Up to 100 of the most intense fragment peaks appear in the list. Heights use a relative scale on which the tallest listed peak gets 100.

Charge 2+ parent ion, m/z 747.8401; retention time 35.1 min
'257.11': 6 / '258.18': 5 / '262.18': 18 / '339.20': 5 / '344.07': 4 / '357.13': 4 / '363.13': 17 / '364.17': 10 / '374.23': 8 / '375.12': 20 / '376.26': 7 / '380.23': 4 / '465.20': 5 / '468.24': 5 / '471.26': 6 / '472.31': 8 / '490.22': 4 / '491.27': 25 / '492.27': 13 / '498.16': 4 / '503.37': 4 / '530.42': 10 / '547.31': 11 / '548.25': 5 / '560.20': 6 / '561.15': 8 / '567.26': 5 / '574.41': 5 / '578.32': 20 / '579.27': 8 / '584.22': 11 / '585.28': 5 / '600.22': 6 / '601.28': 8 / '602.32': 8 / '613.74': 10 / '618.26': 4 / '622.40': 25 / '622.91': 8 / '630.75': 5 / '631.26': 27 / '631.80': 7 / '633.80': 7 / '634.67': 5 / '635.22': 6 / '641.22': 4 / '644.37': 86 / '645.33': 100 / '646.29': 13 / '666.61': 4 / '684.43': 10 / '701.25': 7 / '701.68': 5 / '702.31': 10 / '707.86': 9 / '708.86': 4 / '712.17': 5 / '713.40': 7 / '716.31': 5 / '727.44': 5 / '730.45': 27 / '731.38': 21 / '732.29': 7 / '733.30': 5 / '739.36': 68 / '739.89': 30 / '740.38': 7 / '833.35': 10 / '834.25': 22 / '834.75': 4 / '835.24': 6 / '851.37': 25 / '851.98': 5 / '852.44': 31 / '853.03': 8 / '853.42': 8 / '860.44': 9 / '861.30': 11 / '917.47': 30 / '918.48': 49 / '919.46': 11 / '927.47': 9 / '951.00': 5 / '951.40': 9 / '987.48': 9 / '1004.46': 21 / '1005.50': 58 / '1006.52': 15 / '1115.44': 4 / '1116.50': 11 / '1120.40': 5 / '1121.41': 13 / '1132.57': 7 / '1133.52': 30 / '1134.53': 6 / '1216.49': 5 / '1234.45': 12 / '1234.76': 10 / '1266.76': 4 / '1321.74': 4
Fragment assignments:
- 262.18: y2
- 375.12: y3
- 490.22: y4
- 547.31: y5
- 644.37: y6
- 860.44: y8
- 917.47: y9
- 1004.46: y10
- 1132.57: y11
- 363.13: b3
- 491.27: b4
- 578.32: b5
- 635.22: b6
- 851.37: b8
- 1005.50: b10
- 1120.40: b11
- 472.31: y4-H2O
- 727.44: y7-H2O
- 1115.44: y11-NH3
- 560.20: b5-H2O
- 618.26: b6-NH3
- 833.35: b8-H2O
- 1216.49: b12-NH3
- 987.48: b10-H2O or y10-NH3
- 376.26: y3 isotope
- 548.25: y5 isotope
- 579.27: b5 isotope
- 1006.52: b10 isotope
Candidate sequences:
* YAQQSGDTPGDISR, 0.99
PTMs: none
Elemental formula: C61H95N19O25
Theoretical neutral mass: 1493.6746 Da
Precursor mass error: -6.0 ppm
Backbone bonds with an ion: 9 of 13
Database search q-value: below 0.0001
Protein: EF-hand domain-containing protein (AB1Y20_020046, A0AB34JW43)

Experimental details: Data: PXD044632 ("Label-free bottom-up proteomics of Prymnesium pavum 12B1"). Origin (species): Prymnesium parvum. Conditions of this sample: strain: 12B1; material: lyophilized cell pellet; extract: tryptic peptides (urea/SDS lysate). The peptides result from digestion with trypsin. MS2 spectra: CID, acquired on Orbitrap Fusion. Fragments were measured at unit resolution, so match them within 0.5 m/z.